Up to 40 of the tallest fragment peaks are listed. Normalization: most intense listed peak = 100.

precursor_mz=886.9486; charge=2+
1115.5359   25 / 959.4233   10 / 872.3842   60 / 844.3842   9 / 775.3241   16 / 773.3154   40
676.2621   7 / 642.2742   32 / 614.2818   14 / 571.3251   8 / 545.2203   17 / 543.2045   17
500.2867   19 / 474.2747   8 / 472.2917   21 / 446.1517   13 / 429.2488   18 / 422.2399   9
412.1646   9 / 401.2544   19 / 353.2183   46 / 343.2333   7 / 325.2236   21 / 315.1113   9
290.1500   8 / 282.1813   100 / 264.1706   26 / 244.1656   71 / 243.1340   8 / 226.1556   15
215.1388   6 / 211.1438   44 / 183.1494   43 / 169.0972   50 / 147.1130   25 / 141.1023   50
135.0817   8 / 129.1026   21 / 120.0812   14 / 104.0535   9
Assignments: b3+ 282.1813 | y2+ 244.1656 | b2+ 169.0972 | a2+ 141.1023 | b4+ 353.2183 | int. PL 211.1438 | int. PL-CO 183.1494 | int. PPGC(+57.02)MV 642.2742 | b3-H2O+ 264.1706 | y10+ 1115.5359 | y1+ 147.1130 | y1-H2O+ 129.1026 | y3-H2O+ 325.2236 | a5+ 472.2917 | b5+ 500.2867 | int. PLAF 429.2488 | int. PPGC(+57.02)M 543.2045 | int. PGC(+57.02)MV 545.2203 | y2-H2O+ 226.1556 | immonium F 120.0812 | int. PGC(+57.02)M 446.1517 | int. PPGC(+57.02) 412.1646 | int. PGC(+57.02) 315.1113 | immonium M 104.0535 | int. AFA 290.1500 | b6+ 571.3251 | y4+ 474.2747 | int. PGC(+57.02)MVM 676.2621 | y3+ 343.2333
Best hit: APLAFASPPGC(+57.02)MVMVPK (confidence 99%)
Mods: carbamidomethylation on C11; Calculated monoisotopic mass: 1771.8823 Da; Mass error: +0.2 ppm; Share of listed intensity explained: 79%; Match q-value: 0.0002; Protein match: D-glutamate cyclase, mitochondrial (Dglucy, Q8BH86); Position in protein: 242-258; Species: Mus musculus; Observed mass: 1771.883 Da

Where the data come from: Material from Mus musculus was analysed. Experimental condition: fraction: SAX fraction pH 11. The enzyme used for digestion was trypsin. Fragmentation was done with HCD.